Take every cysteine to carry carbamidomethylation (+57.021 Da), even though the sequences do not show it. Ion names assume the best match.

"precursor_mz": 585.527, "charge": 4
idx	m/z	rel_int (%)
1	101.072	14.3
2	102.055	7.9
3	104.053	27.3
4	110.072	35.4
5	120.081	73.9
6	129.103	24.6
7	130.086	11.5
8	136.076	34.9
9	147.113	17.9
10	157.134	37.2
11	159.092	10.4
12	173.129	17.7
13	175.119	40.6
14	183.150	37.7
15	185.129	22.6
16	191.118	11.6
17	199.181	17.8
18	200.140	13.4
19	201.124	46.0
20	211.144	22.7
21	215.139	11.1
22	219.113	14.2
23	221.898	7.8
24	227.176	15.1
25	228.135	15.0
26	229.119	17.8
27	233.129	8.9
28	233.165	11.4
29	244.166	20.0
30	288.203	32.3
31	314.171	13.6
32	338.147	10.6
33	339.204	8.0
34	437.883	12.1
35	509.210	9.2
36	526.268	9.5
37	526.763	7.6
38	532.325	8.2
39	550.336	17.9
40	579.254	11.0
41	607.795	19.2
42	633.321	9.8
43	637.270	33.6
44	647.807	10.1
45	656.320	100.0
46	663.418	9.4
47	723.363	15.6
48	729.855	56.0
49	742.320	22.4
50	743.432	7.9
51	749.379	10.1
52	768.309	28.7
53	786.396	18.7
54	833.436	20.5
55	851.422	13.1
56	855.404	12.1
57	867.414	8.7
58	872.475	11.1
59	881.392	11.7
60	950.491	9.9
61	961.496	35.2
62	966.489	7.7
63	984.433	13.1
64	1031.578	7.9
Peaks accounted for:
| m/z | ion |
|---|---|
| 175.119 | y(1) +R |
| 288.203 | y(2) +L |
| 607.795 | y(9)++ |
| 656.320 | y(10)++ +P |
| 437.883 | y(10)+++ |
| 729.855 | y(11)++ +F |
| 786.396 | y(12)++ +I |
| 509.210 | b(5) |
| 637.270 | b(6) +Q |
| 768.309 | b(7) +M |
| 881.392 | b(8) +I |
| 647.807 | y(10)-NH3++ |
| 101.072 | imm. Q |
| 102.055 | imm. E |
| 104.053 | imm. M |
| 110.072 | imm. H |
| 120.081 | imm. F |
| 136.076 | imm. Y |
Shortlist:
1. DAHGQQMIFPYYGREEELR - 99%
Formula: C103H151N29O32S; Calculated mass: 2338.0801 Da; Bond coverage: 8 of 18; Protein's organism: Homo sapiens; Neutral mass: 2338.079 Da; Stretches of unproven order: D1-Q5, Y11-E17

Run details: The biological source of the sample is Homo sapiens. Recorded for this sample: material: bladder tissue; method: LC-MS/MS, Q Exactive HF. Digestion enzyme: trypsin. Fragmentation used: HCD.